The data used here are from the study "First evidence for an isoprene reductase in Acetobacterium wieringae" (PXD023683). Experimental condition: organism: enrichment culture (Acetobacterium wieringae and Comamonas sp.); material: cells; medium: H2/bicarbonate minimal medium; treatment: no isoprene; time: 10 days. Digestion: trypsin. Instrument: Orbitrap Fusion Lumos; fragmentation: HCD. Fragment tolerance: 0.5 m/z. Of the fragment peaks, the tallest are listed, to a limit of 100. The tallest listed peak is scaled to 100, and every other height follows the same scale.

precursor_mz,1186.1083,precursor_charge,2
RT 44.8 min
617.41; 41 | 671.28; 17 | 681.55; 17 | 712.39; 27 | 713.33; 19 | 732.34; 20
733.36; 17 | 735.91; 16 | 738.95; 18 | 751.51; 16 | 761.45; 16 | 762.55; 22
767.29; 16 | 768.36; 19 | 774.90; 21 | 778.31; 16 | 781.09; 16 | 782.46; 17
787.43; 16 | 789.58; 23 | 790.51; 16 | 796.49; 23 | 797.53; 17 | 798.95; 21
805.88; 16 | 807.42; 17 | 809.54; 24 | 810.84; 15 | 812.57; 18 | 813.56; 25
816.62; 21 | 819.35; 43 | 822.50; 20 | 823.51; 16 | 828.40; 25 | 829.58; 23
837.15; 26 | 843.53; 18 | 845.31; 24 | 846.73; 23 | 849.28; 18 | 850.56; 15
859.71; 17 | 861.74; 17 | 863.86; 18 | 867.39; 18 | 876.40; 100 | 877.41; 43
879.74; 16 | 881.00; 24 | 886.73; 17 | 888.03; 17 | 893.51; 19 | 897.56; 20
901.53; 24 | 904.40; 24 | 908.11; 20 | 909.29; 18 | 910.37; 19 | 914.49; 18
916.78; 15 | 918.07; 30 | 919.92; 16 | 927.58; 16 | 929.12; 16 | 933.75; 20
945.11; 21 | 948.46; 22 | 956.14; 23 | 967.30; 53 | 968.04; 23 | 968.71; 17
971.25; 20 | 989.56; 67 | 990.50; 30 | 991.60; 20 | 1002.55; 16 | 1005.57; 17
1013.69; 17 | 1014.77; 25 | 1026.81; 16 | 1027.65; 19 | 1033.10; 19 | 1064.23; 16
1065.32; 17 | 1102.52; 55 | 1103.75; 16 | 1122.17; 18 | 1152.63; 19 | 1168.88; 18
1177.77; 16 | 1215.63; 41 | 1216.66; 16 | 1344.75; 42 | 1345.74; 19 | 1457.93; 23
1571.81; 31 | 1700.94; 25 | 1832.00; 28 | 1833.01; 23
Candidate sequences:
1. IETPVMENLELLLGSDGGENLK (high, 99%)
Modified residues: none
Chemical formula: C102H171N25O37S
Monoisotopic mass: 2370.1988 Da
Intensity explained: 34%
Cleavages seen: 13 of 21
Precursor neutral mass: 2370.202 Da
Residues whose order the peaks leave open: I1-T3, P4-V5, G17-K22
Peak identities:
| m/z | ion |
|---|---|
| 617.41 | y6 |
| 671.28 | b6 |
| 732.34 | y7 |
| 782.46 | b7-H2O |
| 819.35 | y8 |
| 876.40 | y9 |
| 877.41 | y9 M+1 |
| 897.56 | b8-NH3 |
| 914.49 | b8 |
| 989.56 | y10 |
| 990.50 | y10 M+1 |
| 1014.77 | y19^2 |
| 1027.65 | b9 |
| 1102.52 | y11 |
| 1215.63 | y12 |
| 1216.66 | y12 M+1 |
| 1344.75 | y13 |
| 1345.74 | y13 M+1 |
| 1457.93 | y14 |
| 1571.81 | y15 |
| 1700.94 | y16 |
| 1832.00 | y17 |
| 1833.01 | y17 M+1 |